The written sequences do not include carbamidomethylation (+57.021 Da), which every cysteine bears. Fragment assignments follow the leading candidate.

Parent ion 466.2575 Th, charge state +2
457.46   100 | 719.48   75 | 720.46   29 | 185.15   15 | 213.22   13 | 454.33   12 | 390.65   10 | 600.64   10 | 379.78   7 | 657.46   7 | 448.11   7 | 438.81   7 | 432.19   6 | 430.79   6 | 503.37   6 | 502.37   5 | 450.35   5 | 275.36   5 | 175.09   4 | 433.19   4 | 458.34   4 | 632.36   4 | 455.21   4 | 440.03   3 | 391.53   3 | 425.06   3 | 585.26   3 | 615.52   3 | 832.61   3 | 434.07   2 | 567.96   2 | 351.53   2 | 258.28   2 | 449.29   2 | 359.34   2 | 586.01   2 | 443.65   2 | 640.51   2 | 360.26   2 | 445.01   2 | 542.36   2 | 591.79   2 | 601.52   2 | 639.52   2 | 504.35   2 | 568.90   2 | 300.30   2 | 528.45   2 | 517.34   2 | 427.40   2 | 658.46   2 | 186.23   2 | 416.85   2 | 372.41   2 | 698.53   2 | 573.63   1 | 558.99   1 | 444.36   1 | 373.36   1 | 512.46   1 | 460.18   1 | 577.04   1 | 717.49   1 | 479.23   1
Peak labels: y2 (275.36), y4 (503.37), y5 (632.36), y6 (719.48), y7 (832.61), b2 (213.22), b5 (542.36), b6 (657.46), y2-NH3 (258.28), a2 (185.15), precursor-H2O^2 (457.46), y4 isotope (504.35), b6 isotope (658.46), y6 isotope (720.46)
Likeliest peptide: VLSELDQK, very high, 99%
Molecular formula: C40H70N10O15 | Mass error: -1.9 ppm | Matched intensity: 62% | Backbone bonds with an ion: 6 of 7 | Species: Mus musculus

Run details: The sample was prepared from Mus musculus. Proteins were proteolysed with trypsin. The instrument was LTQ Orbitrap, and the fragmentation method was CID. Fragment tolerance: 0.5 m/z.